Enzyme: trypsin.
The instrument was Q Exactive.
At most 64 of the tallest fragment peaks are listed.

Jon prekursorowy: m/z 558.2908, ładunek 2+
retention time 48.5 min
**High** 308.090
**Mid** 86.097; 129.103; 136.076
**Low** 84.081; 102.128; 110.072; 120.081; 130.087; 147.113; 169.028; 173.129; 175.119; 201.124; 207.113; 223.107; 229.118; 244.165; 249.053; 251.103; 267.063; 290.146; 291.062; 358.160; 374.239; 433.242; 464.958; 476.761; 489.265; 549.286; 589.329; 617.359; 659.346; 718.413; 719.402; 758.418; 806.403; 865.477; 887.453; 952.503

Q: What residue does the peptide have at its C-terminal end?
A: Lysine (K)

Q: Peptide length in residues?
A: The peptide is 9 residues long.

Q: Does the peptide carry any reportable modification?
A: No, there is none to report.

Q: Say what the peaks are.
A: 147.113 = y(1) +K, 374.239 = y(3) +NL, 489.265 = y(4) +D, 617.359 = y(5) +K, 718.413 = y(6) +T, 865.477 = y(7) +F, 433.242 = y(7)++, 952.503 = y(8) +S, 476.761 = y(8)++, 251.103 = b(2) +YS, 129.103 = y(1)-H2O, 130.087 = y(1)-NH3, 223.107 = a(2), 549.286 = precursor-H2O++, 84.081 = Imm-K-NH3, 86.097 = Imm-L/I, 120.081 = Imm-F, 136.076 = Imm-Y

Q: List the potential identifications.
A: YSFTKDNLK [0.99]